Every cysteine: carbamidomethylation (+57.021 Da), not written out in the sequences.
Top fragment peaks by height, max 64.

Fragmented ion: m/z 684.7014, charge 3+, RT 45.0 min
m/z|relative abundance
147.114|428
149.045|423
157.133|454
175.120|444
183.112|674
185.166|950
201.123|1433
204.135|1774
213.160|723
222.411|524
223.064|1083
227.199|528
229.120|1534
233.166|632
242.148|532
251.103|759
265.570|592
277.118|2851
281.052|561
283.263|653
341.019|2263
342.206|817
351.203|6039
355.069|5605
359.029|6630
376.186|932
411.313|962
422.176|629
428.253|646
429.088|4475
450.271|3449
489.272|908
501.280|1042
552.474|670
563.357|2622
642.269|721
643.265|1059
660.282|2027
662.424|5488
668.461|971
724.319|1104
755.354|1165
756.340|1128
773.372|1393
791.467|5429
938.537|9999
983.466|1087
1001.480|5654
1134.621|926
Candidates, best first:
1. QLESSDLLDLFEVLVFGK, 0.99
Theoretical neutral mass: 2051.0827 Da
Precursor mass error: -0.1 ppm
Intensity explained: 62%
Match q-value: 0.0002
Source protein: UPF0174 protein HP_1588 (HP_1588, O26107)
Position in protein: 14-31
Species: Helicobacter pylori
Precursor neutral mass: 2051.082 Da
Ion assignments: 147.114 = y1, 204.135 = y2, 351.203 = y3, 450.271 = y4, 563.357 = y5, 662.424 = y6, 791.467 = y7, 938.537 = y8, 242.148 = b2, 660.282 = b6, 773.372 = b7, 1001.480 = b9, 642.269 = b6-H2O, 755.354 = b7-H2O, 756.340 = b7-NH3, 983.466 = b9-H2O, 185.166 = internal VL-CO, 201.123 = internal DL-CO, 213.160 = internal VL, 229.120 = internal DL, 277.118 = internal FE, 376.186 = internal DLF, 489.272 = internal LDLF

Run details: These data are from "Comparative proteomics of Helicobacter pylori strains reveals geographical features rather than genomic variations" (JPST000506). Sample conditions: organism: Helicobacter pylori. The protein sample was treated with trypsin for digestion.